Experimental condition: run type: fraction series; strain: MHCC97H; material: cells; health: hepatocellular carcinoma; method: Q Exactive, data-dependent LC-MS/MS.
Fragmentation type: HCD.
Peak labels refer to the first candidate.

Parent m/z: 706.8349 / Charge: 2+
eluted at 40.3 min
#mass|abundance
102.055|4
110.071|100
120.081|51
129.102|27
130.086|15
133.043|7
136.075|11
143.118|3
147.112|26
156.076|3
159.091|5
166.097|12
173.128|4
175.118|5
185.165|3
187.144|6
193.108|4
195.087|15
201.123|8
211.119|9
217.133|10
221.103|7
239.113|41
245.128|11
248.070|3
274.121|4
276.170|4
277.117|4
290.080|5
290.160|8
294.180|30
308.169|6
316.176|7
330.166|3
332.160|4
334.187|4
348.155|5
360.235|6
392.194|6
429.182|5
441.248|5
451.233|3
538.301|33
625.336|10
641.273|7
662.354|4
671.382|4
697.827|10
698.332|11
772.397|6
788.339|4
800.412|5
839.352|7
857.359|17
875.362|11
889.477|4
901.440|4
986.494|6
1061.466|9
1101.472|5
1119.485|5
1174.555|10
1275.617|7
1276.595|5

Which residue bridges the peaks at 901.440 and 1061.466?
The gap is 160.026, which matches cysteine (C) with carbamidomethylation, residue mass 160.031.

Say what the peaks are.
147.112	y1
294.180	y2
441.248	y3
538.301	y4
625.336	y5
772.397	y6
901.440	y7
451.233	y7(2+)
1061.466	y8
1174.555	y9
1275.617	y10
239.113	b2
641.273	b5
788.339	b6
875.362	b7
1119.485	b9
129.102	y1-18
130.086	y1-17
276.170	y2-18
221.103	b2-18
334.187	b3-18
857.359	b7-18
429.182	b7-18(2+)
1101.472	b9-18
211.119	a2
697.827	prec-18(2+)
698.332	prec-17(2+)
217.133	int. PF-28
245.128	int. PF
274.121	int. IC(+57.02)
277.117	int. EF
290.080	int. C(+57.02)E
332.160	int. FSP
392.194	int. PFF
102.055	immonium E
110.071	immonium H
120.081	immonium F
133.043	immonium C(cam)

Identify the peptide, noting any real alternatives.
1. HTIC(+57.02)EFSPFFK (confidence 99%)